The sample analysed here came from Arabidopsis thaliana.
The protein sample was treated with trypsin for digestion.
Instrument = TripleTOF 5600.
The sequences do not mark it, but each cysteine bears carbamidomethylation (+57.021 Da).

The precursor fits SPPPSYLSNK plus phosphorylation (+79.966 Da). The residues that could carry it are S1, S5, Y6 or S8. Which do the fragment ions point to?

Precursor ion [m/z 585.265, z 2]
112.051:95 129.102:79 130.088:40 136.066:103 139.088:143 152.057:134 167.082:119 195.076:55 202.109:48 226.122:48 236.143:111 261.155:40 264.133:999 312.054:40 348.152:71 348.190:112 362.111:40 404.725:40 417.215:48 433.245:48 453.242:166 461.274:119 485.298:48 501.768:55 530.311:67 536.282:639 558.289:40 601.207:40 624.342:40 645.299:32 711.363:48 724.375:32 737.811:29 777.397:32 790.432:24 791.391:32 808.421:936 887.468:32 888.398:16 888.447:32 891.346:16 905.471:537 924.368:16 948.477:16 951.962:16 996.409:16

y8²⁺ at 453.242, y7 at 808.421 and y8 at 905.471 can be matched with the modification on S1, but not with it on S5. What is seen for y8²⁺ at 453.242, y7 at 808.421 and y8 at 905.471 fits S1 and does not fit Y6. y8²⁺ at 453.242, y7 at 808.421 and y8 at 905.471 can be matched with the modification on S1, but not with it on S8. So it is S1: S[Phospho]PPPSYLSNK.

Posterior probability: 0.99
Peak labels:
b3-H3PO4 264.133
y7 808.421
parent-H3PO4²⁺ 536.282
y8 905.471
y8²⁺ 453.242
b2-H3PO4 167.082
y4 461.274
y3 348.190
y1-H2O 129.102
y9²⁺ 501.768
y6 711.363
y1-NH3 130.088
y2 261.155
b3 362.111
y5 624.342
b7-H3PO4 724.375
y7-NH3 791.391
y8-H2O 887.468
y8-NH3 888.447